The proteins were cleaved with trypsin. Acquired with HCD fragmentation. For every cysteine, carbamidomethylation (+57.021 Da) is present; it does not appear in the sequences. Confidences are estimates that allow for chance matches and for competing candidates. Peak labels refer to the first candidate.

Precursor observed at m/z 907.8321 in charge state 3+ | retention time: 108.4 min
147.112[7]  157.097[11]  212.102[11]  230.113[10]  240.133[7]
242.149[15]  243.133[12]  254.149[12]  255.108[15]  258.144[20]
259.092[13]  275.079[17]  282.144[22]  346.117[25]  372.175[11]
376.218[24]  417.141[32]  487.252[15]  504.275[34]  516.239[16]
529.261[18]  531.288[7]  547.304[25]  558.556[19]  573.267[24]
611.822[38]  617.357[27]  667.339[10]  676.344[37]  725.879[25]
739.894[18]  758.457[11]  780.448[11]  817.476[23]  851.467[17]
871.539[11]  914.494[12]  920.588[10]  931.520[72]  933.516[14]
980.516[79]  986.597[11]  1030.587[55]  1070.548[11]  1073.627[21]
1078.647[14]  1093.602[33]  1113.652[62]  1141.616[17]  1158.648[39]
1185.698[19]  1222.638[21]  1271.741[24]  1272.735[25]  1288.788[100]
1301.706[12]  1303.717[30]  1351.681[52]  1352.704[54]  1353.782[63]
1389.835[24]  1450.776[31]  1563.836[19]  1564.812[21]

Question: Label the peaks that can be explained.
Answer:
  147.112 y1
  376.218 y3
  504.275 y4
  617.357 y5
  817.476 y7
  931.520 y8
  1030.587 y9
  1158.648 y10
  1271.741 y11
  157.097 b1
  258.144 b2
  851.467 b8
  980.516 b9
  1093.602 b10
  547.304 b10++
  1222.638 b11
  611.822 b11++
  1351.681 b12
  676.344 b12++
  725.879 b13++
  1563.836 b14
  487.252 y4-NH3
  914.494 y8-NH3
  1141.616 y10-NH3
  1353.782 y12-NH3
  240.133 b2-H2O
  667.339 b12-H2O++
  212.102 int QT-H2O
  230.113 int QT
  242.149 int LQ
  243.133 int EL
  259.092 int EE
  372.175 int ELE
  1272.735 y11 isotope

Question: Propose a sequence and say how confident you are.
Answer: {"(+43.01)-LTPRPTAAELEEVLQVNSLIQTQK": "99%"}